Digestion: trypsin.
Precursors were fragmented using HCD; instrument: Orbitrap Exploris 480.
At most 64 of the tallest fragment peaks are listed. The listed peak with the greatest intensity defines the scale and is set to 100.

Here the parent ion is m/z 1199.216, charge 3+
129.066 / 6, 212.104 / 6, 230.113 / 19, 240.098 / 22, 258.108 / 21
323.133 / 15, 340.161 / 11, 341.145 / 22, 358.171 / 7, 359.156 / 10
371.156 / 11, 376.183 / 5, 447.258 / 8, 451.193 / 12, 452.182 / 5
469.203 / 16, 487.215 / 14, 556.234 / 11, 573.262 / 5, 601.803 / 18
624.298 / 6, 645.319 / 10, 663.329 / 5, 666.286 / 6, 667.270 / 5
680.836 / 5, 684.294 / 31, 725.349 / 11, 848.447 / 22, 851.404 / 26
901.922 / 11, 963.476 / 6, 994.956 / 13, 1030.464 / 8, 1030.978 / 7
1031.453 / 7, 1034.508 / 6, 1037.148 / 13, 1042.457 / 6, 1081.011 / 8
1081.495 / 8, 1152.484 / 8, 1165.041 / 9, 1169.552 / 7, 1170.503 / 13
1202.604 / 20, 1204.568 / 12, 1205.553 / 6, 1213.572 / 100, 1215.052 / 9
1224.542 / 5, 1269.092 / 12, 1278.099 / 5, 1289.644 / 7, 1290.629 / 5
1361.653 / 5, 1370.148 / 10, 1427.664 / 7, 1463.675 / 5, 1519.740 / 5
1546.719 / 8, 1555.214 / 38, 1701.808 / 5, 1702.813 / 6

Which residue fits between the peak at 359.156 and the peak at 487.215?
Spacing 128.059 -> glutamine (Q), residue mass 128.059.

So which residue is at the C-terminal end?
A (alanine).

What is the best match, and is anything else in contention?
1. EQTQPSADGQQPPATAGETPDEASPAADGKTDKASAA [99%]

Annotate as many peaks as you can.
447.258 y5
663.329 y7
848.447 y9
963.476 y10
1034.508 y11
1202.604 y13
601.803 y13^2
1289.644 y14
645.319 y14^2
680.836 y15^2
1701.808 y18
851.404 y18^2
901.922 y19^2
994.956 y21^2
1030.464 y22^2
1081.011 y23^2
1165.041 y25^2
1213.572 y26^2
1370.148 y29^2
1427.664 y30^2
1555.214 y33^2
258.108 b2
359.156 b3
487.215 b4
1042.457 b10
1170.503 b11
1204.568 y26-18^2
1269.092 y27-17^2
1546.719 y33-17^2
240.098 b2-18
341.145 b3-18
469.203 b4-18
1152.484 b11-18
230.113 a2
129.066 AG internal
340.161 QTQ-18 internal
358.171 QTQ internal
371.156 PSAD internal
556.234 PSADGQ internal
1702.813 y18 M+1

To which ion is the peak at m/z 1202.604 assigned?
At m/z 1202.604 the ion is y13, which denotes the last 13 residues (PAADGKTDKASAA), charge 1+.

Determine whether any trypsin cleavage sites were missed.
The enzyme failed to cut after K30 and K33, giving a count of 2.

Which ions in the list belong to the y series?
y5, y7, y9, y10, y11, y13, y14, y15, y18, y19, y21, y22, y23, y25, y26, y29, y30 and y33.

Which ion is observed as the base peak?
Peak m/z 1213.572 -> y26^2: the last 26 residues (PPATAGETPDEASPAADGKTDKASAA), charge 2+.